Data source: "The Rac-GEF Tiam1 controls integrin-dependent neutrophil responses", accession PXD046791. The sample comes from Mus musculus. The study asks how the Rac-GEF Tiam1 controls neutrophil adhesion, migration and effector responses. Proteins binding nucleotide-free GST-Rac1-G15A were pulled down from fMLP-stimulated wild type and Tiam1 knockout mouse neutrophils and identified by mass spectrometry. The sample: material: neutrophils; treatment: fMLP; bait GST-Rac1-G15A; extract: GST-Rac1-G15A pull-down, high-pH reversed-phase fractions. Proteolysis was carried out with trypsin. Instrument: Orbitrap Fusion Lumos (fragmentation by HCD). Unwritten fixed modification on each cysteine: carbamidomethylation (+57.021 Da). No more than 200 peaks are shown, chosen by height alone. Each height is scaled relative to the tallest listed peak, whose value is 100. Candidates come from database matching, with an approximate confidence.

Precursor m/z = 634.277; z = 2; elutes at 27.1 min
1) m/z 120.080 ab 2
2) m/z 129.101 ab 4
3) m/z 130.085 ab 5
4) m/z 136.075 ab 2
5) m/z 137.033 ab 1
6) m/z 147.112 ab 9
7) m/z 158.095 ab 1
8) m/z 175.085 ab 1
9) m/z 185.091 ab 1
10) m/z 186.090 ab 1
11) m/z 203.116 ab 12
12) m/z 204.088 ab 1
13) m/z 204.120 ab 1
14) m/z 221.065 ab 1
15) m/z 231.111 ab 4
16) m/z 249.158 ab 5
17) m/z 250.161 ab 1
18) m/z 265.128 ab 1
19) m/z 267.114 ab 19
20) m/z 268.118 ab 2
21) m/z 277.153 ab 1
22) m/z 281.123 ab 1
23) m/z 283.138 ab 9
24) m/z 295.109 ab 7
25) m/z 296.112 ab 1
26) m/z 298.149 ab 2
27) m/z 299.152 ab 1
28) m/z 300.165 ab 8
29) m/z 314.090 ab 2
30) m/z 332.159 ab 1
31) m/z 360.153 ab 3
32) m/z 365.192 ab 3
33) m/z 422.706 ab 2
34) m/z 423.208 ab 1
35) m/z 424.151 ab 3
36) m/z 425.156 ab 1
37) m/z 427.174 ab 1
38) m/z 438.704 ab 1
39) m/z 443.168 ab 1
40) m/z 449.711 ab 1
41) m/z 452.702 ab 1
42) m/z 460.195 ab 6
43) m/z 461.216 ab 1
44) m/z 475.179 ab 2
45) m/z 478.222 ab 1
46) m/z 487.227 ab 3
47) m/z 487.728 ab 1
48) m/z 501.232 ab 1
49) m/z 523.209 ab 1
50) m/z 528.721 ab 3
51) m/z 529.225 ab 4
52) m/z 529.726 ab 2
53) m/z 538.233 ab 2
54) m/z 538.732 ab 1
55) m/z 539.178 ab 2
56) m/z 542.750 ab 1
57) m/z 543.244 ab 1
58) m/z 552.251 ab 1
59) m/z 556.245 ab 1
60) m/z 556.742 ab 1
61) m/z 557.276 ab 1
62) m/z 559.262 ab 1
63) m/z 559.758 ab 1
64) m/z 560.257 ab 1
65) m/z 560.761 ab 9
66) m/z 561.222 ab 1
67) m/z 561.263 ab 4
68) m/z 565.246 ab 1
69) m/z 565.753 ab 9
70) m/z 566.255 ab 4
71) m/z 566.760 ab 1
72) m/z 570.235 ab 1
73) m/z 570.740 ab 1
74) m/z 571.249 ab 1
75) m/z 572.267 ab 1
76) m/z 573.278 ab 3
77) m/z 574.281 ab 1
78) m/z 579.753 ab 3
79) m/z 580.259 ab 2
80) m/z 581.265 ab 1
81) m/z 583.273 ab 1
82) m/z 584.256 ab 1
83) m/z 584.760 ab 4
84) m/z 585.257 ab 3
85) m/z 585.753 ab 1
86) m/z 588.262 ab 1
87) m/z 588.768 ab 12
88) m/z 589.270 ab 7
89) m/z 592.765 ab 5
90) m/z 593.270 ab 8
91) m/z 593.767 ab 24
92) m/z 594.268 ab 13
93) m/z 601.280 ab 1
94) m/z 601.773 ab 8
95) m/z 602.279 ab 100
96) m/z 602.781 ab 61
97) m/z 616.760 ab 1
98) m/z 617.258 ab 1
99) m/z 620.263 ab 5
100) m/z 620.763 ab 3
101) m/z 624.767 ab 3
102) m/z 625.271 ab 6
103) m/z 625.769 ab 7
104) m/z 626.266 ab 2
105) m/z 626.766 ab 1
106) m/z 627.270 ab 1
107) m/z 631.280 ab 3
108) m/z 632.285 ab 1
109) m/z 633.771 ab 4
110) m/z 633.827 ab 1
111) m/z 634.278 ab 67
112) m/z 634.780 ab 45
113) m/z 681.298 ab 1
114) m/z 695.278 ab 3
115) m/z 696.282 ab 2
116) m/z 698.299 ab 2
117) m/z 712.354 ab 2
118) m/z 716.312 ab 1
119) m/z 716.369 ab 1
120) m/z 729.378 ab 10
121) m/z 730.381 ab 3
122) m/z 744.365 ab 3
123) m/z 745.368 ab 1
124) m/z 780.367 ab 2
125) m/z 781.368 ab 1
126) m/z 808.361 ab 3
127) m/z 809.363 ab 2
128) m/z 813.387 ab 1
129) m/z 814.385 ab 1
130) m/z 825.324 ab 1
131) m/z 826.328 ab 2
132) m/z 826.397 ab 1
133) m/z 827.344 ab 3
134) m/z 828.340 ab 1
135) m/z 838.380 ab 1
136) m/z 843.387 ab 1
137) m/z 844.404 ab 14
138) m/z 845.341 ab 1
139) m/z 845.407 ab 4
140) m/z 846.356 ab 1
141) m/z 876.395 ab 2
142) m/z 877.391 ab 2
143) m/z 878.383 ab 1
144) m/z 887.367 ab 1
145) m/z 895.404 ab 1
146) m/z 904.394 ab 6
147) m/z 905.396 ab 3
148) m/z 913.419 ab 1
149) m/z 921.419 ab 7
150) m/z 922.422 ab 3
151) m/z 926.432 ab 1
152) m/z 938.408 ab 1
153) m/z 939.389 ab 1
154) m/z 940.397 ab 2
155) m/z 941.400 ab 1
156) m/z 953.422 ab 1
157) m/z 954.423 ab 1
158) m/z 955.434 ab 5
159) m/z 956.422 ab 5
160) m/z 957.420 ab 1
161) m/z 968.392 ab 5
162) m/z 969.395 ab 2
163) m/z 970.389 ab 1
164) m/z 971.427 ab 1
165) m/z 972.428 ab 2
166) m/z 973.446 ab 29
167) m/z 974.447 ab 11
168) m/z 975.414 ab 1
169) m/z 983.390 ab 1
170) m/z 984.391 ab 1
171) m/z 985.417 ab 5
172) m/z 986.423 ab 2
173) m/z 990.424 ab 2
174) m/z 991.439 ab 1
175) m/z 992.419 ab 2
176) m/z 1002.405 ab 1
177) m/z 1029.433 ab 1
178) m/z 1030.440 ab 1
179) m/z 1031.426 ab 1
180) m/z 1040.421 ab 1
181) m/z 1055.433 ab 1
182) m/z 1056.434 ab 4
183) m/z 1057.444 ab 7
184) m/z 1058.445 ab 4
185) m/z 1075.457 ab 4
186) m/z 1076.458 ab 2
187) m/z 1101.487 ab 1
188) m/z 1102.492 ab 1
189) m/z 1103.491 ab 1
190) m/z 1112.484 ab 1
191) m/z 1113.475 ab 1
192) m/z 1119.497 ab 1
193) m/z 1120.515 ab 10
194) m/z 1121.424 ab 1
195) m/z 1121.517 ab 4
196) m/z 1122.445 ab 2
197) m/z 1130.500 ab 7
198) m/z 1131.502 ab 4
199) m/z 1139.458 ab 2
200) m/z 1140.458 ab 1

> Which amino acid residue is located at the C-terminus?
K, that is, lysine.

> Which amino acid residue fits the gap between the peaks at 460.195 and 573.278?
The observed gap, 113.083, agrees with the residue mass of leucine or isoleucine (L/I), 113.084.

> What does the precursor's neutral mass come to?
A neutral mass of 1266.539 Da follows from (m/z − 1.00728) × 2.

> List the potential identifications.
{"M[Oxidation]FEDRLCH[Oxidation]K": "probable"}

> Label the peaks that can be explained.
immonium F 120.080
y1-H2O 129.101
y1-NH3 130.085
y1 147.112
b2-CH4SO 231.111
a2 267.114
a2 isotope 268.118
y2-NH3 283.138
b2 295.109
b2 isotope 296.112
y2 300.165
b3-CH4SO 360.153
y5^2+ 365.192
y6^2+ 422.706
y6^2+ isotope 423.208
b3 424.151
b3 isotope 425.156
int(LCH[Oxidation]) 427.174
y3-NH3 443.168
y3 460.195
b4-CH4SO 475.179
y7-H2O^2+ 478.222
y7^2+ 487.227
y7^2+ isotope 487.728
b4 539.178
y8-NH3^2+ 552.251
y8^2+ 560.761
b8^2+ 561.222
y8^2+ isotope 561.263
y4 573.278
y4 isotope 574.281
int(RLCH[Oxidation]) 583.273
precursor-CH4SO^2+ 602.279
precursor-CH4SO^2+ isotope 602.781
precursor-H2O^2+ 625.271
precursor-NH3^2+ 625.769
precursor-NH3^2+ isotope 626.266
precursor-NH3^2+ 2nd isotope 626.766
precursor-NH3^2+ 3rd isotope 627.270
b5-CH4SO 631.280
b5-CH4SO isotope 632.285
precursor^2+ 634.278
precursor^2+ isotope 634.780
b5 695.278
b5 isotope 696.282
y5-NH3 712.354
y5 729.378
y5 isotope 730.381
b6-CH4SO 744.365
b6-CH4SO isotope 745.368
a6 780.367
a6 isotope 781.368
b6 808.361
b6 isotope 809.363
y6-H2O 826.397
y6 844.404
y6 isotope 845.407
b7-CH4SO 904.394
b7-CH4SO isotope 905.396
a7 940.397
a7 isotope 941.400
y7-H2O 955.434
y7-NH3 956.422
y7-NH3 isotope 957.420
b7 968.392
b7 isotope 969.395
y7 973.446
y7 isotope 974.447
b8-CH4SO 1057.444
b8-CH4SO isotope 1058.445
y8-NH3 1103.491
y8 1120.515
y8 isotope 1121.517